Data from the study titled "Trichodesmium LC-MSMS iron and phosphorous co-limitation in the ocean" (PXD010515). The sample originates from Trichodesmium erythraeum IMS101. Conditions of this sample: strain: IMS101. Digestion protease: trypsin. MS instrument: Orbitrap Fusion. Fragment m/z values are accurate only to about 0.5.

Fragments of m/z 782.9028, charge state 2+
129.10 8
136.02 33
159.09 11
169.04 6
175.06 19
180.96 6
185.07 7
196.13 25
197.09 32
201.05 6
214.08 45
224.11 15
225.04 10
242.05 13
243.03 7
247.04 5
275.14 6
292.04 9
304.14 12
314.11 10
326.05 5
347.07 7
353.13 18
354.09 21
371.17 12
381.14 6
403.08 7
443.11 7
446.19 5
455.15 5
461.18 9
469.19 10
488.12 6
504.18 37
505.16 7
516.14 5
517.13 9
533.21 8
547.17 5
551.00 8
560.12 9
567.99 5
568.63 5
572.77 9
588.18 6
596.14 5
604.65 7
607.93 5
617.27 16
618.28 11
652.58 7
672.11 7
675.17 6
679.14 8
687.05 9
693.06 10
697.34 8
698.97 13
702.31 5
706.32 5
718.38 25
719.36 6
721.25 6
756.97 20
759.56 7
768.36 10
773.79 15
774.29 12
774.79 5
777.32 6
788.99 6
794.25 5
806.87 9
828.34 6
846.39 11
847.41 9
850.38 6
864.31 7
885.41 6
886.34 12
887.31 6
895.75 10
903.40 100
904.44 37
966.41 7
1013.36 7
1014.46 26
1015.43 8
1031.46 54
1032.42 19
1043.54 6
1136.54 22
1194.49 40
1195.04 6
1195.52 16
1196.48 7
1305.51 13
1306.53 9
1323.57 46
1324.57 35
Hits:
- QIEYQGQTISLER - near certain
Modified residues: none | Monoisotopic mass: 1563.7893 Da | Mass error: +1.1 ppm | Matched intensity: 56% | Backbone bonds with an ion: 10 of 12 | From protein: Lysine--tRNA ligase (lysS, Q112I8) | Location: 311-323 | Species: Trichodesmium erythraeum | Neutral mass: 1563.791 Da | Stretches of unproven order: Q1-I2, S10-L11
Ions assigned:
136.02  Y immonium
175.06  y1
214.08  a2
224.11  b2-H2O
242.05  b2
304.14  y2
353.13  b3-H2O
354.09  b3-NH3
371.17  b3
504.18  y4
505.16  y4 13C
516.14  b4-H2O
517.13  b4-NH3
617.27  y5
702.31  b6-NH3
718.38  y6
773.79  precursor-H2O++
828.34  y7-H2O
846.39  y7
885.41  y8-H2O
886.34  y8-NH3
887.31  y8-NH3 13C
903.40  y8
904.44  y8 13C
1014.46  y9-NH3
1015.43  y9-NH3 13C
1031.46  y9
1032.42  y9 13C
1043.54  b9-H2O
1194.49  y10
1305.51  y11-H2O
1323.57  y11
1324.57  y11 13C